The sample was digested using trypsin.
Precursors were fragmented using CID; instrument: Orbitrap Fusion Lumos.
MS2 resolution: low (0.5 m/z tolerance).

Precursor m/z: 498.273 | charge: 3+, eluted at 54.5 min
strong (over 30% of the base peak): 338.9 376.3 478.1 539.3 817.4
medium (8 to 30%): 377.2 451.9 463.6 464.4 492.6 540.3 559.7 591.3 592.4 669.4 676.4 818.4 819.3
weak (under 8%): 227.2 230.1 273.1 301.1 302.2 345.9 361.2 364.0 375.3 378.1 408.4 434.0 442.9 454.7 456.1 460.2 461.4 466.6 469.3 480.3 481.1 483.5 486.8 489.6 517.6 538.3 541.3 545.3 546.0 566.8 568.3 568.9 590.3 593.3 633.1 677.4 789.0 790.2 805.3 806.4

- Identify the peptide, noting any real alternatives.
  [+229.1629]-MVMPEHYK[+229.1629] [almost certain, 99%]

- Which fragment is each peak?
  y1+ (376.3), y2+ (539.3), y3+ (676.4), y3++ (338.9), y5++ (451.9), b2+ (460.2), b3+ (591.3), b5+ (817.4), b6++ (478.1), b7++ (559.7), precursor-H2O+++ (492.6), y1+ 13C (377.2), y2+ 13C (540.3), b3+ 13C (592.4), y3+ 13C (677.4)

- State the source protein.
  Galectin-4 (Lgals4, Q8K419), residues 106 to 113; it is shared, with other genes numbering 1.

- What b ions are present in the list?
  b2, b3, b5, b6 and b7.